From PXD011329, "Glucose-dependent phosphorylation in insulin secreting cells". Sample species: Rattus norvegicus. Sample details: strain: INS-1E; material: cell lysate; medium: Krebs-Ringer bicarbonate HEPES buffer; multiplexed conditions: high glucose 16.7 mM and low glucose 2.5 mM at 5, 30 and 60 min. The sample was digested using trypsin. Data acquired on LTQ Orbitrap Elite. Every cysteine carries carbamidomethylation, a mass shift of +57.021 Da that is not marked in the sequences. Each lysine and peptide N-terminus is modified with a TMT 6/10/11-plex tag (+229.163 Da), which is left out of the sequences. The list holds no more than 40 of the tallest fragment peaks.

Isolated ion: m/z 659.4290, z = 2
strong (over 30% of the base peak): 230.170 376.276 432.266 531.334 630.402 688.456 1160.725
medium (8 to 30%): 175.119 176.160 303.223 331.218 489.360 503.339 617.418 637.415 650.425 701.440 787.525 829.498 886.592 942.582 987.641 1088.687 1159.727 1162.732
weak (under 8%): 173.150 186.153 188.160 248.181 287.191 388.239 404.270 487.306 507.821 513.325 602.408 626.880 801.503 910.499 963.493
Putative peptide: TTVVAQLK
Chance of being right: 0.99
Modified residues: only the fixed ones
Chemical formula: C54[13C]8H110N12[15N]2O16
Precursor error: +0.1 ppm
Backbone bonds with an ion: 7 of 7
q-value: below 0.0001
Neutral mass: 1316.843 Da
Residues the ladder does not order: none
Annotation: 376.276 y1, 489.360 y2, 617.418 y3, 688.456 y4, 787.525 y5, 886.592 y6, 987.641 y7, 331.218 b1, 432.266 b2, 531.334 b3, 630.402 b4, 701.440 b5, 829.498 b6, 942.582 b7, 513.325 b3-H2O, 303.223 a1, 404.270 a2, 503.339 a3, 602.408 a4, 801.503 a6, 650.425 p-H2O(2+), 230.170 whole tag